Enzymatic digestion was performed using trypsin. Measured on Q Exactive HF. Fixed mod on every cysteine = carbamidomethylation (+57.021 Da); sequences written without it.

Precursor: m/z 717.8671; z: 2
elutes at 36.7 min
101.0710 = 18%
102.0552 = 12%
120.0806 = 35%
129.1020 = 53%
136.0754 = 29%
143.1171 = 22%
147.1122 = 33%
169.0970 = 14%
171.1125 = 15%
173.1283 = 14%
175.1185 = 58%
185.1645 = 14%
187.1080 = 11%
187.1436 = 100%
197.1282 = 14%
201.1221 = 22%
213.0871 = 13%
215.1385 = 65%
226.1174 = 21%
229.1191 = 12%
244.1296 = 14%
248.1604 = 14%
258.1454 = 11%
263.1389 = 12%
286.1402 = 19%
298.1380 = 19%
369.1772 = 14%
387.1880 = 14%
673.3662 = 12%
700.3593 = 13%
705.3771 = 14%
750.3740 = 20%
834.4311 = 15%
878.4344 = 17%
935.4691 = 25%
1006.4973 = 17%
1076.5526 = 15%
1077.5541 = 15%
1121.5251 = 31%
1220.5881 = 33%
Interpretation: TIVDQQFEVAQ(deam)R
Reliability: 95%
Other possibilities: none
Mods: deamidation on Q11; Chemical formula: C62H99N17O22; Calculated monoisotopic mass: 1433.7151 Da; Error: +3.2 ppm; Observed mass: 1433.720 Da; Order not fixed by the main ion series: T1-I2, F7-Q11
Assignments: 101.07 Q immonium | 102.06 E immonium | 120.08 F immonium | 143.12 internal-VA-CO | 171.11 internal-VA | 175.12 y_1 | 187.14 a_2 | 197.13 b_2-H2O | 201.12 internal-EV-CO | 215.14 b_2 | 229.12 internal-EV | 750.37 y_6 | 878.43 y_7 | 1006.50 y_8 | 1121.53 y_9 | 1220.59 y_10